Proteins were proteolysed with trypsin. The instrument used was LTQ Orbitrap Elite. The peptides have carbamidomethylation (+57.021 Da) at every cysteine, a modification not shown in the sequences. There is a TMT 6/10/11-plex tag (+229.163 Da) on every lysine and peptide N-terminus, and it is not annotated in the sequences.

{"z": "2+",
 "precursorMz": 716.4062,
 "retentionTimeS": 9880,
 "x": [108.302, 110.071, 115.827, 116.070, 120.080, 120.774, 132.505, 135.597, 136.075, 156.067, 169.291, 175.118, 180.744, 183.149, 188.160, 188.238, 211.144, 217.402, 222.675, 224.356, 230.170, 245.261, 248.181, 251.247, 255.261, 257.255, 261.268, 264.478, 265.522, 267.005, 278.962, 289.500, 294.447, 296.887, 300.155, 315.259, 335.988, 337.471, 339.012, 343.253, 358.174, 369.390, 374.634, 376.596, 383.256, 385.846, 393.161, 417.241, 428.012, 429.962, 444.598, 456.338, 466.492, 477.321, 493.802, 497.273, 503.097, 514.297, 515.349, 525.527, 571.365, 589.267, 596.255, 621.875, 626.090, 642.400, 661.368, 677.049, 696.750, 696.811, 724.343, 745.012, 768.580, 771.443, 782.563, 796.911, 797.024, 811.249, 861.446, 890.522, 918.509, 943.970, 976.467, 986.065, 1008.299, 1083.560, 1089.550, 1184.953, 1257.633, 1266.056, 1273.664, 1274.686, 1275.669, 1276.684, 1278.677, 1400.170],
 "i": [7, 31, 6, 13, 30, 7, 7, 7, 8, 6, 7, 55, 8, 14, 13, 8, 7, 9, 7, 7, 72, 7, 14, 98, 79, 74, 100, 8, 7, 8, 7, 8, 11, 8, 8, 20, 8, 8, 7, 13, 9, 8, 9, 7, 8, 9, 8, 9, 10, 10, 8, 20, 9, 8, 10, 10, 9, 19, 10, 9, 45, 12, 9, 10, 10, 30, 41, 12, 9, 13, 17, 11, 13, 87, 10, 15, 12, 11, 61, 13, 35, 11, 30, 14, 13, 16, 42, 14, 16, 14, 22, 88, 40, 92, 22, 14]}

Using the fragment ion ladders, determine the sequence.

Precursor m/z 716.4062, charge 2+, neutral mass 1430.798 Da.

Beginning at water plus a proton (19.018), read the y ions from the C-terminus:
y1 175.118: +156.100 = R
y3 417.241: +242.123 = maybe E + L/I; order not shown
y4 514.297: +97.056 = P
y5 661.368: +147.071 = F
y7 861.446: +200.078 = maybe A + E; order not shown
y8 976.467: +115.021 = D
y9 1089.550: +113.083 = L/I
From the last y ion to the whole peptide (MH+): 342.26 = L/I with the terminal +229.16

b series (read from the N-terminus; start 1.007, a proton):
b1 343.253: +342.246 = L/I with the terminal +229.16
b2 456.338: +113.085 = L/I
b3 571.365: +115.027 = D
b4 642.400: +71.035 = A
b5 771.443: +129.043 = E
b6 918.509: +147.066 = F

So far the sequence reads LLDAEFP(242.123 Da)R, with masses in place of the unread parts. L = Leu or Ile.

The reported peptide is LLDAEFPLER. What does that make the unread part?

LE weighs 242.127, for the gap of 242.123.
The whole peptide comes to 1430.797 Da, against 1430.798 measured.

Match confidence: confident
Annotation: [(120.080, "immonium F"), (175.118, "y1"), (230.170, "tag ion"), (300.155, "internal-LDA"), (315.259, "a1"), (343.253, "b1"), (417.241, "y3"), (456.338, "b2"), (497.273, "y4-NH3"), (514.297, "y4"), (571.365, "b3"), (642.400, "b4"), (661.368, "y5"), (771.443, "b5"), (861.446, "y7"), (890.522, "a6"), (918.509, "b6"), (976.467, "y8"), (1089.550, "y9")]